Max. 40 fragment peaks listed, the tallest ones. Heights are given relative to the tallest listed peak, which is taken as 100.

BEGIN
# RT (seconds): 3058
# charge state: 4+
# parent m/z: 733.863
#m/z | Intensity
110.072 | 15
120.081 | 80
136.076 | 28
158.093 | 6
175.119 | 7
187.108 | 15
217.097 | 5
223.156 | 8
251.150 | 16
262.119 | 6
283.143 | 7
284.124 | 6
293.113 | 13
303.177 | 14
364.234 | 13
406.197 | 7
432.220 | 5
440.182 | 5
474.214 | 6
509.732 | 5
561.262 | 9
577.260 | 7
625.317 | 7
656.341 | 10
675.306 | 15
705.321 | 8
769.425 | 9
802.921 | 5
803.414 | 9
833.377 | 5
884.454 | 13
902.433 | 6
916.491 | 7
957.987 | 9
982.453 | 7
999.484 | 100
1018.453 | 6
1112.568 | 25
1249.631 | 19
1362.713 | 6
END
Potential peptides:
1) FNK[+58.0055]EQQNAFYEILHLPNLNEEQR, probability 0.75
2) none of these, probability 0.25
Precursor neutral mass: 2931.423 Da
What each peak is: imm(H) at 110.072, imm(F) at 120.081, imm(Y) at 136.076, y_1-NH3 at 158.093, y_1 at 175.119, internal-LH-CO at 223.156, internal-LH at 251.150, b_2 at 262.119, internal-YE at 293.113, y_2 at 303.177, internal-ILH at 364.234, internal-YEI at 406.197, y_3 at 432.220, internal-FYE at 440.182, b_7²⁺ at 474.214, b_8²⁺ at 509.732, y_4 at 561.262, b_4 at 577.260, y_10²⁺ at 625.317, y_5 at 675.306, b_5 at 705.321, y_13²⁺ at 802.921, b_6 at 833.377, y_14²⁺ at 884.454, y_7 at 902.433, y_15²⁺ at 957.987, y_8-NH3 at 982.453, y_8 at 999.484, b_8 at 1018.453, y_9 at 1112.568, y_10 at 1249.631, y_11 at 1362.713

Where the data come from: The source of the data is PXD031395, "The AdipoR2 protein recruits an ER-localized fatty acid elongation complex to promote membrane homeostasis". Species listed for the study: Caenorhabditis elegans and Homo sapiens. Anti-HA co-immunoprecipitation proteomics to find interaction partners of the membrane fluidity regulators AdipoR2 (HA-tagged, stably expressed in HEK293 cells, with or without palmitic acid) and its C. elegans homolog PAQR-2 (endogenously HA-tagged). Tagged samples were compared with untagged controls in two independent rounds per organism. Experimental condition: strain: HEK293; material: cells; extract: anti-HA immunoprecipitate; method: Q Exactive HF, HCD. Enzyme used for proteolysis: trypsin. Fragmentation was carried out by HCD.